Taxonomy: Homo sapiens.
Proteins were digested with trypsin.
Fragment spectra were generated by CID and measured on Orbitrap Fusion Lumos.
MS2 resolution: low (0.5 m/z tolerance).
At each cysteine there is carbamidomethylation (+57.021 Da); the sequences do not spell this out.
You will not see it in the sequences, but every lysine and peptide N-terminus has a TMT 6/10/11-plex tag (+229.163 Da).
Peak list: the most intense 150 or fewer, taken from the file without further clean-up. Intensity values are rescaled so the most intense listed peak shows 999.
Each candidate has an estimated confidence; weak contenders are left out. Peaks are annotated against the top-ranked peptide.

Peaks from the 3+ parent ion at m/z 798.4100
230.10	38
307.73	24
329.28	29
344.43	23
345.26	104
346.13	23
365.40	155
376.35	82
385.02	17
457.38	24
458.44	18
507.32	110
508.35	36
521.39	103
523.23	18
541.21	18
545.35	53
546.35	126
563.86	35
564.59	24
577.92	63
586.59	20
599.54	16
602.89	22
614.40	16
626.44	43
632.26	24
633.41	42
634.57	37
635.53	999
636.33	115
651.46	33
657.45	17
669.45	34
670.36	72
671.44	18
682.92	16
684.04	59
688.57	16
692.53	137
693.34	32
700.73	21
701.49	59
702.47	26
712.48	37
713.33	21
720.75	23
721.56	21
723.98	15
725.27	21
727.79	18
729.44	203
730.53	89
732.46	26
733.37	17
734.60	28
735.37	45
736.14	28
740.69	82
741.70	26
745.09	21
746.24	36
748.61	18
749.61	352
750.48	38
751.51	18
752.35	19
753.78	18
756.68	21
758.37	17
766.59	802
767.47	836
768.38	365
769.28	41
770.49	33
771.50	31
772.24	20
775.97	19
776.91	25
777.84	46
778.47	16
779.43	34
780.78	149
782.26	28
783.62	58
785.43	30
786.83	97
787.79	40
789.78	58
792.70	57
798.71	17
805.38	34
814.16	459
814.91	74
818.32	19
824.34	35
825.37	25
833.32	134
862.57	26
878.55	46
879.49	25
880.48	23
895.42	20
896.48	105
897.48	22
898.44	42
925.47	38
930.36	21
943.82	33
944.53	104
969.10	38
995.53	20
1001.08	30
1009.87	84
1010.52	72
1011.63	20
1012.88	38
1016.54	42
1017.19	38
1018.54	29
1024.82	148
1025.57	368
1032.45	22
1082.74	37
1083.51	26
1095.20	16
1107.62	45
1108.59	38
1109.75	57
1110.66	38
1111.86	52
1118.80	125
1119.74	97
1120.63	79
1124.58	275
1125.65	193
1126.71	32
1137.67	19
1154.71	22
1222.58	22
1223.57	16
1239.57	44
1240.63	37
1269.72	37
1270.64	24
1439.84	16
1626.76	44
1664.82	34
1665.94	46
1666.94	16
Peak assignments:
y1 376.35
y2 507.32
y3 670.36
y4 767.47
y5 896.48
y6 1010.52
y7 1124.58
y8 1239.57
y12 1664.82
y12 2+ 833.32
y15 2+ 1024.82
b1 345.26
b3 614.40
b4 729.44
b4 2+ 365.40
b7 2+ 521.39
b8 1154.71
b8 2+ 577.92
b9 1269.72
b9 2+ 635.53
b10 2+ 692.53
b11 2+ 749.61
b12 1626.76
b12 2+ 814.16
b13 2+ 862.57
b15 2+ 1009.87
b11-H2O 2+ or y10 2+ 740.69
y2 isotope 508.35
y3 isotope 671.44
b4 isotope 730.53
y4 isotope 768.38
y5 isotope 897.48
y6 isotope 1011.63
y7 isotope 1125.65
y8 isotope 1240.63
b9 isotope 1270.64
Proposed peptides:
#1 DLRDPSQIDNNEPYMK | confident
Modified residues: only the fixed ones
Explained intensity: 52%
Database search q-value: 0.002
Observed mass: 2392.208 Da
Termini: one end was not made by the enzyme